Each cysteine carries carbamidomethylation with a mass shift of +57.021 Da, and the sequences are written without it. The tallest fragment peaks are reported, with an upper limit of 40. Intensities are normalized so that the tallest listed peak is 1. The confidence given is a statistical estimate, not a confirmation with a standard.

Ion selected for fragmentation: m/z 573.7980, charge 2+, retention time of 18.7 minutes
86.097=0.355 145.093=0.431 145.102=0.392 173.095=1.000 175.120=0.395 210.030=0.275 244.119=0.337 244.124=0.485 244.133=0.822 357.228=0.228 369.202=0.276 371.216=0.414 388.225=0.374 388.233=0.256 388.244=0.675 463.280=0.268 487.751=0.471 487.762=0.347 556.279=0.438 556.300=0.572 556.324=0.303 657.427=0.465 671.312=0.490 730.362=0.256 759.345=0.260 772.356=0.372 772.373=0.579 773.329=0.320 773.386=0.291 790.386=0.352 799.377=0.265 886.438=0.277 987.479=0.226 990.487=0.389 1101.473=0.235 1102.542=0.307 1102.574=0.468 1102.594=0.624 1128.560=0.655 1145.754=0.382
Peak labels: 86.097 imm. L/I | 173.095 b2 | 175.120 y1 | 244.133 b3 | 371.216 y3-NH3 | 388.244 y3 | 487.751 y9²⁺ | 556.300 y5-H2O | 671.312 y6-H2O | 759.345 b8 | 772.373 y7-H2O | 790.386 y7 | 886.438 y8-NH3
Best match: TAAITDADGRR - high
Mods: none | Elemental formula: C45H79N17O18 | Error: +2.2 ppm | Intensity explained: 41% | Backbone bonds with an ion: 5 of 10 | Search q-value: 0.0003 | Protein: 5-methyltetrahydropteroyltriglutamate--homocysteine methyltransferase (metE, A0ABN8VG45) | Position in protein: 411-421 | Species: Streptomyces globisporus | Observed mass: 1145.581 Da

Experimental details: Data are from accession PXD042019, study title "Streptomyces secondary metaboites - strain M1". The sample was obtained from Streptomyces globisporus. Recorded for this sample: strain: M1 (rhizosphere isolate); material: mycelium (intracellular proteins); time: 3 days; extract: tryptic/Lys-C peptides of TCA-precipitated protein. The protein sample was treated with trypsin for digestion. The peptides were measured on TripleTOF 5600.